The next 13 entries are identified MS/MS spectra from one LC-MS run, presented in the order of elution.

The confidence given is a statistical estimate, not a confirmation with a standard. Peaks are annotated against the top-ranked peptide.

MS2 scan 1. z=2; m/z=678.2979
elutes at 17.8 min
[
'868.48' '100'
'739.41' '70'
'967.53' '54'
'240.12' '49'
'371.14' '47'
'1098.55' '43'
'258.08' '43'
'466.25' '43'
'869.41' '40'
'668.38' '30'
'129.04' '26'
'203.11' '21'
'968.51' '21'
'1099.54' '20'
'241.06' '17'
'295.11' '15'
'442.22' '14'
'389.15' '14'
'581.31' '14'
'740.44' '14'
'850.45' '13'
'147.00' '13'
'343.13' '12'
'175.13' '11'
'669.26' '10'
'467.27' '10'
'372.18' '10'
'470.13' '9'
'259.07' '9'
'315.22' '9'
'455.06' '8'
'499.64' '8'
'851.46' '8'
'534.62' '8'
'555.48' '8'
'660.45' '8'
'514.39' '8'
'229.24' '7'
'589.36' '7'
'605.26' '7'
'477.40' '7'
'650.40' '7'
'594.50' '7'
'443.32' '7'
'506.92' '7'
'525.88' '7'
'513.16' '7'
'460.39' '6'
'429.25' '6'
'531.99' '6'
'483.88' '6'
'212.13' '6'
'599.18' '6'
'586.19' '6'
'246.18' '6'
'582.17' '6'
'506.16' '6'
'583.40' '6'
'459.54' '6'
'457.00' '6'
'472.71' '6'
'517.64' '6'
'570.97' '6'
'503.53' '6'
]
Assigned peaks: 175.13 (y1) | 246.18 (y2) | 466.25 (y4) | 581.31 (y5) | 668.38 (y6) | 739.41 (y7) | 868.48 (y8) | 967.53 (y9) | 1098.55 (y10) | 258.08 (b2) | 389.15 (b3) | 229.24 (y2-NH3) | 650.40 (y6-H2O) | 850.45 (y8-H2O) | 240.12 (b2-H2O) | 371.14 (b3-H2O) | 470.13 (b4-H2O) | 599.18 (b5-H2O) | 460.39 (a4) | 589.36 (a5) | 660.45 (a6) | 467.27 (y4+i) | 582.17 (y5+i) | 740.44 (y7+i) | 851.46 (y8-H2O+i) | 869.41 (y8+i) | 968.51 (y9+i) | 1099.54 (y10+i)
Best candidate: EQMVEASDGYAR 0.99
Mods: none | Share of listed intensity explained: 69% | Neutral mass: 1354.581 Da

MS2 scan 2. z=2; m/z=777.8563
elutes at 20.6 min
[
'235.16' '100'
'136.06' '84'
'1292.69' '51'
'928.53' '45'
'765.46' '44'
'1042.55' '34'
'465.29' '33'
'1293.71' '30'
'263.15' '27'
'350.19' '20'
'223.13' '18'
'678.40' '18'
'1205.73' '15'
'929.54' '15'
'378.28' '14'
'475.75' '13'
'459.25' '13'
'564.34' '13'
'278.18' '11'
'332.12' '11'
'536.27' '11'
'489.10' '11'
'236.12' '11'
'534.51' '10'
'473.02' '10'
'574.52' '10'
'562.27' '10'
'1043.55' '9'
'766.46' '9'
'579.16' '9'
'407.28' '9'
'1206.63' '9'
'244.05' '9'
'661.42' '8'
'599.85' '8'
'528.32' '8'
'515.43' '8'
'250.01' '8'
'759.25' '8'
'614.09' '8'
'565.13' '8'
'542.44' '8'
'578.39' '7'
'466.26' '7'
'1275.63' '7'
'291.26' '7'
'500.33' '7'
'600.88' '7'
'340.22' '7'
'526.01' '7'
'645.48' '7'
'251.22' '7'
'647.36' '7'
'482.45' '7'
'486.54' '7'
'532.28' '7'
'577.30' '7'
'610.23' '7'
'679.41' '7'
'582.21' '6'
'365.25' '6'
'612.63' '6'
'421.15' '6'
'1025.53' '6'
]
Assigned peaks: 291.26 (y3) | 378.28 (y4) | 465.29 (y5) | 564.34 (y6) | 678.40 (y7) | 765.46 (y8) | 928.53 (y9) | 1042.55 (y10) | 1205.73 (y11) | 1292.69 (y12) | 263.15 (b2) | 350.19 (b3) | 661.42 (y7-NH3) | 1025.53 (y10-NH3) | 1275.63 (y12-NH3) | 332.12 (b3-H2O) | 610.23 (b5-NH3) | 235.16 (a2) | 466.26 (y5+i) | 679.41 (y7+i) | 766.46 (y8+i) | 929.54 (y9+i) | 1043.55 (y10+i) | 1206.63 (y11+i) | 1293.71 (y12+i)
Best candidate: YVSYNYSNVSSSGK 0.99
Mods: none | Share of listed intensity explained: 57% | Neutral mass: 1553.698 Da

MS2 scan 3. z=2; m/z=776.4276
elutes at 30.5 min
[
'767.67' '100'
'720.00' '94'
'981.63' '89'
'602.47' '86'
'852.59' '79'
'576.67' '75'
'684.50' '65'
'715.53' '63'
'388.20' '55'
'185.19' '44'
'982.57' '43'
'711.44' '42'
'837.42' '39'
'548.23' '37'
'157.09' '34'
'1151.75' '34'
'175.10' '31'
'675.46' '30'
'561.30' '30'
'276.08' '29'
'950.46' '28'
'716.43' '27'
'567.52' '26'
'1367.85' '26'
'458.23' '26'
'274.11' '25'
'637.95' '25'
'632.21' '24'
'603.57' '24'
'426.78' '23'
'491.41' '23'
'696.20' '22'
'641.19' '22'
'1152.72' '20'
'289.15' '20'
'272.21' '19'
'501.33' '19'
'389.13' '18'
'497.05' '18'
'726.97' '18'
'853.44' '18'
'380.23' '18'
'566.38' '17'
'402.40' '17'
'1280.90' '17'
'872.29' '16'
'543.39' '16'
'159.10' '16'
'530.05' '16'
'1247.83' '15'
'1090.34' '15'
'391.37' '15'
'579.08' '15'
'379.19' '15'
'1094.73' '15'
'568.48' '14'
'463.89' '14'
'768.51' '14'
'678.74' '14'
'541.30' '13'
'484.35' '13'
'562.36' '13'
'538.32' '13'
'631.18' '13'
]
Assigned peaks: 175.10 (y1) | 289.15 (y2) | 388.20 (y3) | 501.33 (y4) | 602.47 (y5) | 715.53 (y6) | 852.59 (y7) | 426.78 (y7^2) | 981.63 (y8) | 491.41 (y8^2) | 1094.73 (y9) | 548.23 (y9^2) | 1151.75 (y10) | 576.67 (y10^2) | 1280.90 (y11) | 641.19 (y11^2) | 1367.85 (y12) | 684.50 (y12^2) | 720.00 (y13^2) | 185.19 (b2) | 272.21 (b3) | 458.23 (b5) | 837.42 (b8) | 950.46 (b9) | 484.35 (y4-NH3) | 567.52 (y10-H2O^2) | 543.39 (a6) | 157.09 (a2 or y1-H2O) | 767.67 (precursor-H2O^2) | 389.13 (y3+i) | 603.57 (y5+i) | 716.43 (y6+i) | 853.44 (y7+i) | 982.57 (y8+i) | 1152.72 (y10+i)
Best candidate: LASEGIEHLTIVNR 0.99
Mods: none | Share of listed intensity explained: 71% | Neutral mass: 1550.841 Da

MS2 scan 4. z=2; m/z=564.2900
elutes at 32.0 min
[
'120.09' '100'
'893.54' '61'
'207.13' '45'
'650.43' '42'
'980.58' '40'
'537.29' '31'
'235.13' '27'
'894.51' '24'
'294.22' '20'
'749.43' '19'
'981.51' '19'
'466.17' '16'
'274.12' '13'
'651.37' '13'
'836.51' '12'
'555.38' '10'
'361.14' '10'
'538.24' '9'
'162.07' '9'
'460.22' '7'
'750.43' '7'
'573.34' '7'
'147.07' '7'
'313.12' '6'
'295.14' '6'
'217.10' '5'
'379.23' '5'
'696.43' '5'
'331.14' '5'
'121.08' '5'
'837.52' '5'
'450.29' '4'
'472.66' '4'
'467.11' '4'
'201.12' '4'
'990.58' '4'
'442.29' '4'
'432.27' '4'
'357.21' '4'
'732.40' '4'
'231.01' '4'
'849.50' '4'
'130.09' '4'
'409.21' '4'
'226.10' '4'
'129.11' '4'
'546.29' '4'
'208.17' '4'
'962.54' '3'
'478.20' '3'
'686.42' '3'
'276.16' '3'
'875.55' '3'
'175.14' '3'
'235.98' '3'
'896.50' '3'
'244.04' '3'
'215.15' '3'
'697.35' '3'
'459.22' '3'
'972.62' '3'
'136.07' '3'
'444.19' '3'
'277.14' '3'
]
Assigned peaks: 147.07 (y1) | 294.22 (y2) | 409.21 (y3) | 466.17 (y4) | 537.29 (y5) | 650.43 (y6) | 749.43 (y7) | 836.51 (y8) | 893.54 (y9) | 980.58 (y10) | 235.13 (b2) | 379.23 (b4) | 478.20 (b5) | 981.51 (b10) | 129.11 (y1-H2O) | 130.09 (y1-NH3) | 276.16 (y2-H2O) | 732.40 (y7-NH3) | 875.55 (y9-H2O) | 962.54 (y10-H2O) | 217.10 (b2-H2O) | 274.12 (b3-H2O) | 361.14 (b4-H2O) | 460.22 (b5-H2O) | 573.34 (b6-H2O) | 207.13 (a2) | 450.29 (a5) | 555.38 (precursor-H2O^2) | 467.11 (y4+i) | 538.24 (y5+i) | 651.37 (y6+i) | 750.43 (y7+i) | 837.52 (y8+i) | 894.51 (y9+i)
Best candidate: FSGSVIAGDFK 0.99
Mods: none | Share of listed intensity explained: 70% | Neutral mass: 1126.565 Da

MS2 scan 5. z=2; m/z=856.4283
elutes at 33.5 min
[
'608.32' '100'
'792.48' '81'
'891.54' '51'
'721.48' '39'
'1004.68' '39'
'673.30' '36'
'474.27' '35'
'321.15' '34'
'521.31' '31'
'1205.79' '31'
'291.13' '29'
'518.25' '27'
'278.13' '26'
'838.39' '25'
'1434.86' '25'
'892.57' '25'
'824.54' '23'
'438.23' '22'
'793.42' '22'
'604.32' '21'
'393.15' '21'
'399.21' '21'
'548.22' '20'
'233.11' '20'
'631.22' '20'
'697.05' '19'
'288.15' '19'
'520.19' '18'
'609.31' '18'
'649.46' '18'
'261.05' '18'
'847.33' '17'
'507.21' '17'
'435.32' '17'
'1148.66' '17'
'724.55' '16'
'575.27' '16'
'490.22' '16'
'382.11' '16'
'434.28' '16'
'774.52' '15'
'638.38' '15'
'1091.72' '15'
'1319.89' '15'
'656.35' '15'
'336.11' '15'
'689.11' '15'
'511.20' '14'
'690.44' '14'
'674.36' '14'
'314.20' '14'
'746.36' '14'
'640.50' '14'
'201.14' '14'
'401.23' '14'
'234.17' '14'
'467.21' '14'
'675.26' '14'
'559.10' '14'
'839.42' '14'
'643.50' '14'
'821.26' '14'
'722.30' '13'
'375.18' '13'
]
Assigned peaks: 234.17 (y2) | 321.15 (y3) | 434.28 (y4) | 521.31 (y5) | 608.32 (y6) | 721.48 (y7) | 792.48 (y8) | 891.54 (y9) | 1004.68 (y10) | 1091.72 (y11) | 1148.66 (y12) | 1205.79 (y13) | 1434.86 (y15) | 278.13 (b2) | 393.15 (b3) | 507.21 (b4) | 821.26 (b8) | 261.05 (b2-NH3) | 375.18 (b3-H2O) | 490.22 (b4-NH3) | 604.32 (b6-NH3) | 847.33 (precursor-H2O^2) | 609.31 (y6+i) | 722.30 (y7+i) | 793.42 (y8+i) | 892.57 (y9+i)
Best candidate: YNDNGGSIVAISSISSK 0.99
Mods: none | Share of listed intensity explained: 52% | Neutral mass: 1710.842 Da

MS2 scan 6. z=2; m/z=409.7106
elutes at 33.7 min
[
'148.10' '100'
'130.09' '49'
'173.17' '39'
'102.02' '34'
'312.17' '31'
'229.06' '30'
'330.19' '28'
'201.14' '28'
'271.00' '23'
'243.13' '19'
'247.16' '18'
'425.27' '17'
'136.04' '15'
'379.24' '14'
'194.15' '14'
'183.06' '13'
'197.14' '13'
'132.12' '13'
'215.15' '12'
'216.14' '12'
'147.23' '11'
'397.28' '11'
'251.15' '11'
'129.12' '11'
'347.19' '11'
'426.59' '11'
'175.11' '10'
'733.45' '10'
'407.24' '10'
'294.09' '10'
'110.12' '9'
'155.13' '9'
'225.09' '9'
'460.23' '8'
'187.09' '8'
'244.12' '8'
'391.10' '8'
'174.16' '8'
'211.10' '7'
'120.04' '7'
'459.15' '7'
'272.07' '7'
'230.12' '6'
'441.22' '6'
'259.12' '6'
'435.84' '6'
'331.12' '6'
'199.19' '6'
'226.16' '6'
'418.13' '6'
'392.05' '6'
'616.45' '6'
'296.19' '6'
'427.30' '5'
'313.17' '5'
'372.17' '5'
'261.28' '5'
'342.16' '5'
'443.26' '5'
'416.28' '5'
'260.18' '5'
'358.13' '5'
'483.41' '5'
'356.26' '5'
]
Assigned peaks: 148.10 (y1) | 247.16 (y2) | 243.13 (b2) | 330.19 (b3) | 443.26 (b4) | 130.09 (y1-H2O) | 358.13 (y3-H2O) | 225.09 (b2-H2O) | 312.17 (b3-H2O) | 425.27 (b4-H2O) | 102.02 (a1) | 215.15 (a2)
Best candidate: ELSIEVE 0.98
Mods: none | Share of listed intensity explained: 39% | Neutral mass: 817.407 Da

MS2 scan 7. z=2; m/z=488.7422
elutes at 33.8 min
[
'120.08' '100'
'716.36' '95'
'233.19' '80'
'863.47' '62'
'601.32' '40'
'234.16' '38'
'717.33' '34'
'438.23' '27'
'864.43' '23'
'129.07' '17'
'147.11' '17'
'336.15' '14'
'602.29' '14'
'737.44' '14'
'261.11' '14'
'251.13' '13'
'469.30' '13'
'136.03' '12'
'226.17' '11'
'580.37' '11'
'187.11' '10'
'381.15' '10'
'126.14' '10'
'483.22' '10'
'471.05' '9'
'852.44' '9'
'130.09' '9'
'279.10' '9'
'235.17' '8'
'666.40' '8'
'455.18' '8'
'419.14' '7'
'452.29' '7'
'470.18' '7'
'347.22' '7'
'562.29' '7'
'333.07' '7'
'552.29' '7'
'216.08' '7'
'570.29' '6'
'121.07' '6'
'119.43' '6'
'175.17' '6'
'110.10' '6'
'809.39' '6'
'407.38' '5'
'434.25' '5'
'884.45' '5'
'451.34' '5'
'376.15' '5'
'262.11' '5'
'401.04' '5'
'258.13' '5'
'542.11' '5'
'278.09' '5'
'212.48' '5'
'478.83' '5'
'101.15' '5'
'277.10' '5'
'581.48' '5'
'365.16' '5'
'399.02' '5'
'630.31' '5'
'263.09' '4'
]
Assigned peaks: 147.11 (y1) | 234.16 (y2) | 381.15 (y3) | 438.23 (y4) | 601.32 (y5) | 716.36 (y6) | 863.47 (y7) | 261.11 (b2) | 376.15 (b3) | 129.07 (y1-H2O) | 216.08 (y2-H2O) | 233.19 (a2) | 120.08 (imm(F)) | 136.03 (imm(Y)) | 602.29 (y5+i) | 717.33 (y6+i) | 864.43 (y7+i)
Best candidate: LFDYGFSK 0.99
Mods: none | Share of listed intensity explained: 64% | Neutral mass: 975.470 Da

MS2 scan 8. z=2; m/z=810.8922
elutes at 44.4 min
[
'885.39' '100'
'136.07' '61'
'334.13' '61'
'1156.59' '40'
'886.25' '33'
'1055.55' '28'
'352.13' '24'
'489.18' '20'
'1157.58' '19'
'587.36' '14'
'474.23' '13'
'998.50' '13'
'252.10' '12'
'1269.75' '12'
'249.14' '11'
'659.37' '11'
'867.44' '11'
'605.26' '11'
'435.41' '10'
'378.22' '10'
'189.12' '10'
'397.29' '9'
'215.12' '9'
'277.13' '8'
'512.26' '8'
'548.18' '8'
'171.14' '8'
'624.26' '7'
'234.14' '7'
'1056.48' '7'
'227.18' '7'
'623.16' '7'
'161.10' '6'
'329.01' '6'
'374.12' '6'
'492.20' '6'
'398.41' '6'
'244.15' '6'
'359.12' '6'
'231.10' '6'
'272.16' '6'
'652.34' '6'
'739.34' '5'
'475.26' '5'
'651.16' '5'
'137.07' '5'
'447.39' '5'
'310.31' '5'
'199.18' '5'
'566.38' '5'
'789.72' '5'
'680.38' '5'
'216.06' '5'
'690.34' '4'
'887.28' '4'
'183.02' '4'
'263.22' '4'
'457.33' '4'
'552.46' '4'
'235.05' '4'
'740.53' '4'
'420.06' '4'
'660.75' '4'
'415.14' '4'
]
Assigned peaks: 234.14 (y2) | 397.29 (y3) | 512.26 (y4) | 659.37 (y5) | 885.39 (y7) | 998.50 (y8) | 1055.55 (y9) | 1156.59 (y10) | 1269.75 (y11) | 189.12 (b2) | 352.13 (b3) | 566.38 (b5) | 867.44 (y7-H2O) | 171.14 (b2-H2O) | 334.13 (b3-H2O) | 447.39 (b4-H2O) | 605.26 (b6-H2O) | 161.10 (a2) | 136.07 (imm(Y)) | 886.25 (y7+i) | 1056.48 (y9+i) | 1157.58 (y10+i)
Best candidate: STYITGIPEFDYSK 0.99
Mods: none | Share of listed intensity explained: 64% | Neutral mass: 1619.770 Da

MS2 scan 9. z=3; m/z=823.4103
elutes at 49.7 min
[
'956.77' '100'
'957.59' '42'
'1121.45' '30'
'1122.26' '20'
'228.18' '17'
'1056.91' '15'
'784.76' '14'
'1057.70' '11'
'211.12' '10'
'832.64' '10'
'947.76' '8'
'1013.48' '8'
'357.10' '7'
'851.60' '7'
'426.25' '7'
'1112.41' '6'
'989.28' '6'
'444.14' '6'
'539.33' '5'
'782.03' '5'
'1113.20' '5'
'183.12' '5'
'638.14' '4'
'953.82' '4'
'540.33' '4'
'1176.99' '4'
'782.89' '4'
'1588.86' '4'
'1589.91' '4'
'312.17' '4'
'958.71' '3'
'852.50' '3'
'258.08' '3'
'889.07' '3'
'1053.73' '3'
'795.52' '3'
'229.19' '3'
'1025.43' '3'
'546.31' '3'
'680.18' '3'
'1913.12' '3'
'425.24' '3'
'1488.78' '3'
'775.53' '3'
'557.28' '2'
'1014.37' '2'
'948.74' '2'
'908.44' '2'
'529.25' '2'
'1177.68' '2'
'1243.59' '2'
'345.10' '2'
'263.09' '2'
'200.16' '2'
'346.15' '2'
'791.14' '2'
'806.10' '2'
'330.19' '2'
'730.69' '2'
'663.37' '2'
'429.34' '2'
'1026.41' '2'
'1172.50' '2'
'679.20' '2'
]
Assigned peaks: 663.37 (y6) | 1025.43 (y9) | 1172.50 (y10) | 1243.59 (y11) | 1588.86 (y14) | 851.60 (y15^2) | 956.77 (y17^2) | 638.14 (y17^3) | 1013.48 (y18^2) | 1056.91 (y19^2) | 1121.45 (y20^2) | 228.18 (b2) | 357.10 (b3) | 444.14 (b4) | 557.28 (b5) | 1053.73 (b19^2) | 258.08 (y2-H2O) | 345.10 (y3-H2O) | 426.25 (b4-H2O) | 539.33 (b5-H2O) | 200.16 (a2) | 529.25 (a5) | 784.76 (y21-H2O^3 or y21-NH3^3) | 947.76 (y17-H2O^2 or y17-NH3^2) | 1026.41 (y9+i) | 1589.91 (y14+i)
Best candidate: VQESIPILTDEAFSKFNEGSEK 0.99
Mods: none | Share of listed intensity explained: 57% | Neutral mass: 2467.209 Da

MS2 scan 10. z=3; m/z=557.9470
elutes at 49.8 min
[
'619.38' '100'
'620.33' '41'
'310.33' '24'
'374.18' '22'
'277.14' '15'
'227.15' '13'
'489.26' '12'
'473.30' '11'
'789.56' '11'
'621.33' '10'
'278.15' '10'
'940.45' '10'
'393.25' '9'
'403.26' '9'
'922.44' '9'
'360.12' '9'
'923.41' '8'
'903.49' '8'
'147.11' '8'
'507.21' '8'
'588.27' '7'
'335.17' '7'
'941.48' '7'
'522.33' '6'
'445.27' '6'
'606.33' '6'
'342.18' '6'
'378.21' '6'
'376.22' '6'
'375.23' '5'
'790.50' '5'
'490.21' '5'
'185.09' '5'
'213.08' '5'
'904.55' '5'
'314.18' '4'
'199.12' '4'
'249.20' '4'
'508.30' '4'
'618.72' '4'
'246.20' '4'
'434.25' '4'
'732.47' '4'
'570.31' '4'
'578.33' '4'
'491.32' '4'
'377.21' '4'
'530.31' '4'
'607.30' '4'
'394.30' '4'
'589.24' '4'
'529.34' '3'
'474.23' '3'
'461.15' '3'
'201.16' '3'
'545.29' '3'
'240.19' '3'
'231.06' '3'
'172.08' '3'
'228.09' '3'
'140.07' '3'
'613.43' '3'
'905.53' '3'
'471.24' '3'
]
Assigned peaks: 147.11 (y1) | 246.20 (y2) | 393.25 (y3) | 522.33 (y4) | 619.38 (y5) | 310.33 (y5^2) | 732.47 (y6) | 789.56 (y7) | 903.49 (y8) | 231.06 (b2) | 378.21 (b3) | 507.21 (b4) | 606.33 (b5) | 940.45 (b8) | 376.22 (y3-NH3) | 213.08 (b2-H2O) | 360.12 (b3-H2O) | 489.26 (b4-H2O) | 588.27 (b5-H2O) | 922.44 (b8-H2O) | 394.30 (y3+i) | 490.21 (b4-H2O+i) | 589.24 (b5-H2O+i) | 620.33 (y5+i) | 790.50 (y7+i) | 904.55 (y8+i) | 941.48 (b8+i)
Best candidate: ETFEVYNGLPEFVK 0.99
Mods: none | Share of listed intensity explained: 60% | Neutral mass: 1670.819 Da

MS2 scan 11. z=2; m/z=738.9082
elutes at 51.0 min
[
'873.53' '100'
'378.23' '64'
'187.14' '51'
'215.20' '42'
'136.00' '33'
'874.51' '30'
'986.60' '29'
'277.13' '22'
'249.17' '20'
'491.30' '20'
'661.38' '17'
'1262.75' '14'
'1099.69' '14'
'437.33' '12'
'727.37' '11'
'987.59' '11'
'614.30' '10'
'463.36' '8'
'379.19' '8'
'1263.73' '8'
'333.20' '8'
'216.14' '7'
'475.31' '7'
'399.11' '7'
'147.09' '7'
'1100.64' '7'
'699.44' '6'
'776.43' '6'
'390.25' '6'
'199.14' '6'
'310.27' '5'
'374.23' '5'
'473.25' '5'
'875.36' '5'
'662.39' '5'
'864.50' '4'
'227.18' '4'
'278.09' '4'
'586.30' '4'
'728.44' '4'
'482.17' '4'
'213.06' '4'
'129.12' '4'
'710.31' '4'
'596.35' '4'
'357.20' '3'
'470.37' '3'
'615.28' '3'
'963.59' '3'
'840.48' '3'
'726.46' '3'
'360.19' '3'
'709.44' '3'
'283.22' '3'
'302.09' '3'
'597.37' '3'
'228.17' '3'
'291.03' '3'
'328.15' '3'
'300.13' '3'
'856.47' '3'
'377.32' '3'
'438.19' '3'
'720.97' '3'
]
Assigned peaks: 147.09 (y1) | 374.23 (y3) | 475.31 (y4) | 661.38 (y5) | 776.43 (y6) | 873.53 (y7) | 437.33 (y7^2) | 986.60 (y8) | 1099.69 (y9) | 1262.75 (y10) | 215.20 (b2) | 378.23 (b3) | 491.30 (b4) | 129.12 (y1-H2O) | 357.20 (y3-NH3) | 856.47 (y7-NH3) | 360.19 (b3-H2O) | 473.25 (b4-H2O) | 187.14 (a2) | 463.36 (a4) | 136.00 (imm(Y)) | 379.19 (b3+i) | 662.39 (y5+i) | 874.51 (y7+i) | 987.59 (y8+i) | 1100.64 (y9+i) | 1263.73 (y10+i)
Best candidate: TLYIIPDWTNIK 0.99
Mods: none | Share of listed intensity explained: 72% | Neutral mass: 1475.802 Da

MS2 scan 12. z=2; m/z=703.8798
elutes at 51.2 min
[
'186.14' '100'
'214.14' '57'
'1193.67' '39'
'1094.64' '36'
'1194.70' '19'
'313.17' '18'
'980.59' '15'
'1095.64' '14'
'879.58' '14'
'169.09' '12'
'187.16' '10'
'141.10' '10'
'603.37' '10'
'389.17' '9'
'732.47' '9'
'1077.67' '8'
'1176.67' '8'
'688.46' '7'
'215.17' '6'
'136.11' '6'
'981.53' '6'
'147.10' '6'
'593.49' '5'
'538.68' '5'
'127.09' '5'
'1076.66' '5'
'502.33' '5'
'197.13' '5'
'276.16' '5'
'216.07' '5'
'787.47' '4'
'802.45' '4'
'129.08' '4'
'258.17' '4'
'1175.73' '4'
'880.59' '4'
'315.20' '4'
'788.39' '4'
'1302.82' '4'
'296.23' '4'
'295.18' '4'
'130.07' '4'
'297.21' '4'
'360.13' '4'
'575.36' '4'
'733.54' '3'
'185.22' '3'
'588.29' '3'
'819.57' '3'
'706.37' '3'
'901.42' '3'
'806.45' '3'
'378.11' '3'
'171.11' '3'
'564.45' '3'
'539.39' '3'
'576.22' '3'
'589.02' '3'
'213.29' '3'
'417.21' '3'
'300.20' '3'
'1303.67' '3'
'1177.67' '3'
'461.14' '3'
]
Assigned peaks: 147.10 (y1) | 276.16 (y2) | 389.17 (y3) | 502.33 (y4) | 603.37 (y5) | 732.47 (y6) | 879.58 (y7) | 980.59 (y8) | 1094.64 (y9) | 1193.67 (y10) | 214.14 (b2) | 313.17 (b3) | 129.08 (y1-H2O) | 258.17 (y2-H2O) | 1076.66 (y9-H2O) | 1175.73 (y10-H2O) | 1176.67 (y10-NH3) | 197.13 (b2-NH3) | 295.18 (b3-H2O) | 296.23 (b3-NH3) | 787.47 (b7-NH3) | 186.14 (a2) | 733.54 (y6+i) | 880.59 (y7+i) | 981.53 (y8+i) | 1095.64 (y9+i) | 1177.67 (y10-NH3+i) | 1194.70 (y10+i)
Best candidate: NVVNTFETLLEK 0.99
Mods: none | Share of listed intensity explained: 72% | Neutral mass: 1405.745 Da

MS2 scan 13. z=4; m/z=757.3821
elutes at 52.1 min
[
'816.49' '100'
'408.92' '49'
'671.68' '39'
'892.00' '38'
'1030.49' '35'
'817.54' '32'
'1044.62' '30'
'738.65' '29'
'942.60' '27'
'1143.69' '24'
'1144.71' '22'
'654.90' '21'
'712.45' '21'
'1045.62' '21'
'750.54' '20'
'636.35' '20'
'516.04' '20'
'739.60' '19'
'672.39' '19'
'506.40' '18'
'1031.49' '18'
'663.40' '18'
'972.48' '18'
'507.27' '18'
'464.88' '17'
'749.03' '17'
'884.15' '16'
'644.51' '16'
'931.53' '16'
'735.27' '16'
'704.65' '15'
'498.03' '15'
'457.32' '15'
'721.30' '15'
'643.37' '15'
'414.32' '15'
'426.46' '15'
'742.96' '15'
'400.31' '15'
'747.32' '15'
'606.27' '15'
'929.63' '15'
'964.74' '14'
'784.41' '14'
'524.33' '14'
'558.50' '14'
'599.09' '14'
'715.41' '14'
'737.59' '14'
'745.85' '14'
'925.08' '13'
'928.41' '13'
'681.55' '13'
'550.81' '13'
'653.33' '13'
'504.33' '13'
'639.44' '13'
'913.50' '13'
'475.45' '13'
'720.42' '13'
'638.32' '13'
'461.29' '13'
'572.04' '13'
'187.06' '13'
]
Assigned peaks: 506.40 (y4) | 816.49 (y7) | 408.92 (y7^2) | 929.63 (y8) | 1044.62 (y9) | 1143.69 (y10) | 715.41 (b6) | 931.53 (b8) | 1030.49 (b9) | 516.04 (b9^2) | 636.35 (b11^2) | 671.68 (b12^2) | 892.00 (b17^2) | 942.60 (y18^2 or b18^2) | 817.54 (y7+i) | 1031.49 (b9+i) | 1045.62 (y9+i)
Best candidate: AERDNEESVIQAVVGNATVDIPNVMVEK 0.90
Mods: none | Share of listed intensity explained: 41% | Neutral mass: 3025.499 Da

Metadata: Cell pellets lysed in SDS/DTT buffer at 60 °C, TCA/acetone precipitation, filter-aided sample preparation with Trypsin/LysC digestion; 2D-LC-MS/MS, label-free, on an Orbitrap instrument. Recorded for this sample: organism: Ruminiclostridium cellulolyticum + Desulfovibrio vulgaris + Methanospirillum hungatei + Methanosaeta concilii; strain: H10 + Hildenborough + JF-1 + GP6; material: cells (quad-culture cell pellet); medium: modified VM medium with 10 g/L cellulose. Proteolytic enzyme: trypsin. Instrument = LTQ Orbitrap Elite; fragmentation = HCD. MS2 resolution: low (0.5 m/z tolerance).